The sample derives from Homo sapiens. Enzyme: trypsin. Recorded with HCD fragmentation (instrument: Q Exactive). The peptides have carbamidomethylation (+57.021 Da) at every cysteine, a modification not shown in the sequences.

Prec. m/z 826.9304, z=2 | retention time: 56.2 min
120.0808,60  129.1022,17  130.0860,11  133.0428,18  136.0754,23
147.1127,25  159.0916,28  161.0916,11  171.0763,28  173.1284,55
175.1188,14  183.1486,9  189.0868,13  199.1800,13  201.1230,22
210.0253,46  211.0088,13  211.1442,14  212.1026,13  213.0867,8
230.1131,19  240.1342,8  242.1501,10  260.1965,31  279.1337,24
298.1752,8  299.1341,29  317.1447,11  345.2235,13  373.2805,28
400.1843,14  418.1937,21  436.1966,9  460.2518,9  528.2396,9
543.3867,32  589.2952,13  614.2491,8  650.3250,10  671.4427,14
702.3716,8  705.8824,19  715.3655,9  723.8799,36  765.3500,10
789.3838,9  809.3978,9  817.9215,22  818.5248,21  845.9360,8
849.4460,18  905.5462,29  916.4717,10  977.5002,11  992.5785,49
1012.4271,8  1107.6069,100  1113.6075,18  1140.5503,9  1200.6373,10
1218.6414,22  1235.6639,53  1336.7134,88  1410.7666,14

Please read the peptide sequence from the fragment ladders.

The precursor sits at m/z 826.9304 with charge 2+, so the neutral mass is 1651.846 Da.

Beginning at water plus a proton (19.018), read the y ions from the C-terminus:
y1 147.1127: +128.0949 = K
y2 260.1965: +113.0838 = L/I
y3 373.2805: +113.0840 = L/I
y5 543.3867: +170.1062 = a gap that could be A + V, or G + L/I
y6 671.4427: +128.0560 = Q
y8 905.5462: +234.1035 = a gap that could be A + Y, or F + S, or H + P
y9 992.5785: +87.0323 = S
y10 1107.6069: +115.0284 = D
y11 1235.6639: +128.0570 = Q
y12 1336.7134: +101.0495 = T
The last y ion falls 316.14 short of MH+, which corresponds to a gap that could be C(+57.02) + R

b series, read from the N-terminus, beginning at a proton (1.007):
b2 189.0868: +188.0795 = a gap that could be G + M, or S + T
b3 317.1447: +128.0579 = Q
b4 418.1937: +101.0490 = T

From these steps alone: (188.0795 Da)QTQDS(234.1035 Da)Q(170.1062 Da)LLK. Read L as L or I.

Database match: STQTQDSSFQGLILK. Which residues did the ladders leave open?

ST accounts for the 188.0795 gap (calc. 188.080).
SF accounts for the 234.1035 gap (calc. 234.100).
GL accounts for the 170.1062 gap (calc. 170.106).
Peptide mass: 1651.842 Da (calculated).

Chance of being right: 0.99
Annotated peaks: y1 = 147.1127; y2 = 260.1965; y3 = 373.2805; y5 = 543.3867; y6 = 671.4427; y8 = 905.5462; y9 = 992.5785; y10 = 1107.6069; y11 = 1235.6639; y12 = 1336.7134; b2 = 189.0868; b3 = 317.1447; b4 = 418.1937; y1-H2O = 129.1022; y1-NH3 = 130.0860; y11-NH3 = 1218.6414; y13-H2O++ = 723.8799; b2-H2O = 171.0763; b3-H2O = 299.1341; b4-H2O = 400.1843; b5-H2O = 528.2396; a2 = 161.0916; p-H2O++ = 817.9215; internal-TQ-H2O = 212.1026; internal-TQ = 230.1131; imm(F) = 120.0808